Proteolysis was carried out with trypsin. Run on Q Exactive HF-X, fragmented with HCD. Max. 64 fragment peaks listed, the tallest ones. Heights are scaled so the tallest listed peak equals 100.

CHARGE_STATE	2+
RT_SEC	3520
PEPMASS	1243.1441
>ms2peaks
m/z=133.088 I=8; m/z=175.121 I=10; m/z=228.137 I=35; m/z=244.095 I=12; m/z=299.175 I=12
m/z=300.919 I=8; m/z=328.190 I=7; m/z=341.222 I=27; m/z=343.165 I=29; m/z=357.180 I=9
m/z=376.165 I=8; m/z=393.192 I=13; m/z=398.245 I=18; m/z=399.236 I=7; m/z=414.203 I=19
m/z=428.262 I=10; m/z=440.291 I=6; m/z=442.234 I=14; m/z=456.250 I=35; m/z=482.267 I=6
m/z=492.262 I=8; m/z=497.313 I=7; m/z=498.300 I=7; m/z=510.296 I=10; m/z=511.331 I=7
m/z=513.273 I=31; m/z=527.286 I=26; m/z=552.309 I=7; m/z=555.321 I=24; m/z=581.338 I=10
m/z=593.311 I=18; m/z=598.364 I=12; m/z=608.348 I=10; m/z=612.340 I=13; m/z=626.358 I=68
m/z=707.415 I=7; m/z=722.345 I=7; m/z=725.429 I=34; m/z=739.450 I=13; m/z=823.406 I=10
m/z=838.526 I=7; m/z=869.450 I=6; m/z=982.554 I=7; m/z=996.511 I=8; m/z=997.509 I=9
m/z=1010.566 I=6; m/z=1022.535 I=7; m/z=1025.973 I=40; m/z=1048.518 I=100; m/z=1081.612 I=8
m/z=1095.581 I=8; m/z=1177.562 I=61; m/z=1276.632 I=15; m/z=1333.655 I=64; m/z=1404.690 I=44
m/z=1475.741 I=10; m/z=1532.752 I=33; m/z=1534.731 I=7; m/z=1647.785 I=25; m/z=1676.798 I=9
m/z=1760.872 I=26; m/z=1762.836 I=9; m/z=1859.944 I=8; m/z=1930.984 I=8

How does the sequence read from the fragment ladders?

With m/z 1243.1441 and charge 2+, the precursor has a neutral mass of 2484.274 Da.

y ladder as read from the C-terminus, with water plus a proton (19.018) as the base:
y1 175.121: +156.103 = R
y? 393.192: +218.071 = tentatively A + M(+15.99), or M + S, order unknown
y? 492.262: +99.070 = V
y? 593.311: +101.049 = T
y? 823.406: +230.095 = tentatively E + T, or M + V, order unknown
y? 1048.518: +225.112 = tentatively P + Q, order unknown
y? 1177.562: +129.044 = E
y? 1276.632: +99.070 = V
y? 1333.655: +57.023 = G
y? 1404.690: +71.035 = A
y? 1475.741: +71.051 = A
y? 1532.752: +57.011 = G
y? 1647.785: +115.033 = D
y? 1760.872: +113.087 = L/I
y? 1859.944: +99.072 = V
y? 1930.984: +71.040 = A
MH+ minus the last y ion: 554.30 = unidentified residues

The b ladder begins at 1.007 (a proton) and is read from the N-terminus:
b? 328.190: +327.183 = unidentified residues
b? 456.250: +128.060 = tentatively Q, or A + G, order unknown
b? 555.321: +99.071 = V
b? 626.358: +71.037 = A
b? 725.429: +99.071 = V
b? 1010.566: +285.137 = tentatively E + R, or V + W, order unknown
b? 1081.612: +71.046 = A

These singly charged ions give only part of the sequence: <gap 327.183><gap 128.060>VAVLDGAAGVE<gap 225.112><gap 230.095>TV<gap 218.071>R. Leu and Ile weigh the same, so both are written L.

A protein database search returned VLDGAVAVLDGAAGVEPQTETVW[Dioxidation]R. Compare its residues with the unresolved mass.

Gap 327.183 -> VLD (327.179)
Gap 128.060 -> GA (128.059)
Gap 225.112 -> PQ (225.111)
Gap 230.095 -> TE (230.090)
Gap 218.071 -> W[Dioxidation] (218.069)
The peptide's calculated mass is 2484.250 Da.

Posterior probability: 90%
Ion assignments:
175.121  y1
228.137  internal GAV
244.095  internal DGA
299.175  internal GAVA
328.190  b3
341.222  internal AVAV
343.165  internal DGAV
357.180  internal LDGA
376.165  y2-NH3
393.192  y2
456.250  b5
492.262  y3
555.321  b6
593.311  y4
598.364  a7
608.348  b7-H2O
626.358  b7
707.415  b8-H2O
725.429  b8
823.406  y6
1010.566  b11
1048.518  y8
1081.612  b12
1177.562  y9
1276.632  y10
1333.655  y11
1404.690  y12
1475.741  y13
1532.752  y14
1647.785  y15
1760.872  y16
1859.944  y17
1930.984  y18